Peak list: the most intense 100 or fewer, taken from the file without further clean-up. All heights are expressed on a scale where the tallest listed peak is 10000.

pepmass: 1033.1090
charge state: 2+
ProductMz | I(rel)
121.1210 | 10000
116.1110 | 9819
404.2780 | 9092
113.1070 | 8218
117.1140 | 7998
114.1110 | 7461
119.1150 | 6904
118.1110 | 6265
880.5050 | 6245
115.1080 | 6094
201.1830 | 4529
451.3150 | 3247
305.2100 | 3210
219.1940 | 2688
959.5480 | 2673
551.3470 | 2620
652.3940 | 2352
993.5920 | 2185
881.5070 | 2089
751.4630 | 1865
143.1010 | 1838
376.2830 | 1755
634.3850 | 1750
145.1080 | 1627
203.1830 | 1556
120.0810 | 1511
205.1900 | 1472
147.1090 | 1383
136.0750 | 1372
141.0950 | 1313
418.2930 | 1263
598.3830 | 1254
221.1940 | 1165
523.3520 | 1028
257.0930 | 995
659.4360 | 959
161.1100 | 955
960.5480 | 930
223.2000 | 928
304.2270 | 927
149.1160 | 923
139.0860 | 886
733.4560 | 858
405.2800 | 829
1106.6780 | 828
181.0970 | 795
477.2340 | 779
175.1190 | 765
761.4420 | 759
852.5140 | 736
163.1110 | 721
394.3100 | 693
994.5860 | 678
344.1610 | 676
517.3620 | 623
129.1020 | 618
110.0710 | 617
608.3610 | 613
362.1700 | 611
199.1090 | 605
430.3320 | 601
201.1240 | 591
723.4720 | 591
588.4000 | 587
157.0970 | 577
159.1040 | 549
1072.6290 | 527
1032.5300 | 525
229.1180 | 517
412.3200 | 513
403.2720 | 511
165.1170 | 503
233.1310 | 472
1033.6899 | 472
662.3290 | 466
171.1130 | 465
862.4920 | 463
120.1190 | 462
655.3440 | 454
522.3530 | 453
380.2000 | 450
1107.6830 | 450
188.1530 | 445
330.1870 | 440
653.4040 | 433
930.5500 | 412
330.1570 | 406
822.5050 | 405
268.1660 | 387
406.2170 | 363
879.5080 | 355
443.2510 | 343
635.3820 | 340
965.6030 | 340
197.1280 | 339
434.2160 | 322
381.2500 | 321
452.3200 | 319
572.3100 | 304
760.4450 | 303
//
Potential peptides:
1. (itraq8)-VFTVEILPTYFK(itraq8) (very strong, 99%)
Mods: an iTRAQ 8-plex tag on the N-terminus and an iTRAQ 8-plex tag on K12 | Bond coverage: 11 of 11 | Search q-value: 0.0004
What each peak is:
reporter	113.1070
reporter	114.1110
reporter	115.1080
reporter	116.1110
reporter	117.1140
reporter	118.1110
reporter	119.1150
reporter	120.1190
reporter	121.1210
immonium Y	136.0750
internal TV	201.1240
internal VE	229.1180
whole tag	305.2100
internal PTY-H2O	344.1610
internal PTY	362.1700
a1	376.2830
b1	404.2780
b1 isotope	405.2800
internal TVEI	443.2510
y1	451.3150
y1 isotope	452.3200
internal FTVE	477.2340
a2	523.3520
b2	551.3470
y2	598.3830
b3-H2O	634.3850
b3	652.3940
a4	723.4720
b4-H2O	733.4560
b4	751.4630
y3	761.4420
a5	852.5140
y4	862.4920
b5	880.5050
b5 isotope	881.5070
y5	959.5480
y5 isotope	960.5480
b6	993.5920
y6	1072.6290
b7	1106.6780
b7 isotope	1107.6830

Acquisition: The sample material stems from Phaeodactylum tricornutum. Sample details: material: cells. Enzymatic digestion was performed using trypsin. MS instrument: LTQ Orbitrap Velos.